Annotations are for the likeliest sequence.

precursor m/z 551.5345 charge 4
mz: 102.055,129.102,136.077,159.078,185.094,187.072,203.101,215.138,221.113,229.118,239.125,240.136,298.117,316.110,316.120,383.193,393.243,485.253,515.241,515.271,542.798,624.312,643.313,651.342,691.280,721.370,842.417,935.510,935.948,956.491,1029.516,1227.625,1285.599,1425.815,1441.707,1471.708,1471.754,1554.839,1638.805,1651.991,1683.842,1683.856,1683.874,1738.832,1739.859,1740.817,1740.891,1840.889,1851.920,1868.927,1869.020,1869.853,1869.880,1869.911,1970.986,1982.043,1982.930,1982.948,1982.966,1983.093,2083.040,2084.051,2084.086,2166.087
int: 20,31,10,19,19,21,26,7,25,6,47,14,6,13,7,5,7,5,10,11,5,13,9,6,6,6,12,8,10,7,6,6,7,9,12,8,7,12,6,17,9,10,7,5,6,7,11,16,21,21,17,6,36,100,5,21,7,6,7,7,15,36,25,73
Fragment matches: 221.113: y2+, 624.312: y11++, 187.072: b2+, 316.110: b3+, 515.241: b5+, 643.313: b6+, 956.491: b9+, 542.798: b10++, 1441.707: b13+, 721.370: b13++, 1554.839: b14+, 1683.856: b15+, 842.417: b15++, 1740.891: b16+, 1869.911: b17+, 1982.966: b18+, 2084.051: b19+, 102.055: y1-H2O+, 203.101: y2-H2O+, 935.510: y17-H2O++, 1851.920: b17-H2O+, 159.078: a2+, 215.138: int(IT), 229.118: int(VE)
Interpretation: DAEKAQGQKKVEELEGEITT - 0.99
Modified residues: none
Intensity explained: 44%
Bond coverage: 13 of 19
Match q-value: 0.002
Organism: Homo sapiens

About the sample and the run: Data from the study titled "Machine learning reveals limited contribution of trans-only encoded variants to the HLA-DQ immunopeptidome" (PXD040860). Sample source (organism): Homo sapiens. The peptides under study were measured in the absence of a protease digestion step. Instrument | TripleTOF 5600.